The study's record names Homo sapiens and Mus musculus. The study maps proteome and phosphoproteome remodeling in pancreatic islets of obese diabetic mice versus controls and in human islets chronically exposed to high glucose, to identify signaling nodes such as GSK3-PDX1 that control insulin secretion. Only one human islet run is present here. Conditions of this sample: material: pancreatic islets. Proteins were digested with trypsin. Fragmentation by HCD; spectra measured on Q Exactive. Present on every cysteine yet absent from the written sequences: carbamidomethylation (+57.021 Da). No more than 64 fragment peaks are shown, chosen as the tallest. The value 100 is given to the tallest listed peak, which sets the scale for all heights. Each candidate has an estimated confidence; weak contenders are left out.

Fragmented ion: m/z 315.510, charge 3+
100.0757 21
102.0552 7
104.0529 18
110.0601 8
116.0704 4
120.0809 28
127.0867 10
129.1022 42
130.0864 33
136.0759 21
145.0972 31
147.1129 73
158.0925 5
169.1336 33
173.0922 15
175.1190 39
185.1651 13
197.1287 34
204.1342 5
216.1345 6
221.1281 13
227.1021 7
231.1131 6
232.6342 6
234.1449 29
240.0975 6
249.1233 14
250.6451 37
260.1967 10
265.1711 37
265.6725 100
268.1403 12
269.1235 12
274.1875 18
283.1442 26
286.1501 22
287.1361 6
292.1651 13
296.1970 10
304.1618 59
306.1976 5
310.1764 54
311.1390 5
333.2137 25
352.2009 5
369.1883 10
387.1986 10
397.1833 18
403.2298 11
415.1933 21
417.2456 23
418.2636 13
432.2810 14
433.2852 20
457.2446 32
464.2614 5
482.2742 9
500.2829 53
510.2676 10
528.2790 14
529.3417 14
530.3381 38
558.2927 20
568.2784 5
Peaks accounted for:
mz,ion
175.1190,y1
304.1618,y2
417.2456,y3
265.6725,y4²⁺
286.1501,b2
415.1933,b3
528.2790,b4
158.0925,y1-NH3
287.1361,y2-NH3
268.1403,b2-H2O
269.1235,b2-NH3
397.1833,b3-H2O
510.2676,b4-H2O
102.0552,a1
387.1986,a3
500.2829,a4
Possible sequences:
#1 ERELIER: very high
Mods: none | Molecular formula: C39H69N13O14 | Calculated mass: 943.5087 Da | Share of listed intensity explained: 31% | Backbone bonds with an ion: 5 of 6 | Neutral mass: 943.508 Da